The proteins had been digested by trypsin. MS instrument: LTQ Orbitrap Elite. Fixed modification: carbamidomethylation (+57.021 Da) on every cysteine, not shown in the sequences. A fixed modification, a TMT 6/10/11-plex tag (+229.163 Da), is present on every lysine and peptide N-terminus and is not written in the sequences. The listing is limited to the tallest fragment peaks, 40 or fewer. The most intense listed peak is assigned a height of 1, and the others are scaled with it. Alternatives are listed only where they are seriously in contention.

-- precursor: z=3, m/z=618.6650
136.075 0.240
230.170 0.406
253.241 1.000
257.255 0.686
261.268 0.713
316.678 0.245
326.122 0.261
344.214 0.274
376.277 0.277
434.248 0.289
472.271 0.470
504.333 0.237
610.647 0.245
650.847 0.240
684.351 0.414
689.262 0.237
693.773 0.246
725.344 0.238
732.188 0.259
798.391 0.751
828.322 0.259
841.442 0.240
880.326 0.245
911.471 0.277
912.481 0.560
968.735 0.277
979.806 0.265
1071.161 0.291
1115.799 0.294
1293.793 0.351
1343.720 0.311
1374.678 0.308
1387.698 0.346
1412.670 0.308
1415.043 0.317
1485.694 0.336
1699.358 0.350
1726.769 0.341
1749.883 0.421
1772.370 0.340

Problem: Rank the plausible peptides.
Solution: NQPDNIYEFGAK (very strong, 99%)

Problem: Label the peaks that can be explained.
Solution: immonium Y at 136.075; cleaved tag at 230.170; b1+ at 344.214; y1+ at 376.277; b2+ at 472.271; y3+ at 504.333; b4+ at 684.351; b5+ at 798.391; b6+ at 911.471

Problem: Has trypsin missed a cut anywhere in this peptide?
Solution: No missed sites.

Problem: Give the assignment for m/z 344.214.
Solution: That peak, m/z 344.214, is b1+: the first residue (N), charge 1+.

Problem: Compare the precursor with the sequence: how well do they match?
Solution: The m/z calculates to 618.6648, so the error is +0.4 ppm.

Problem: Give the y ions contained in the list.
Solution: y1 and y3.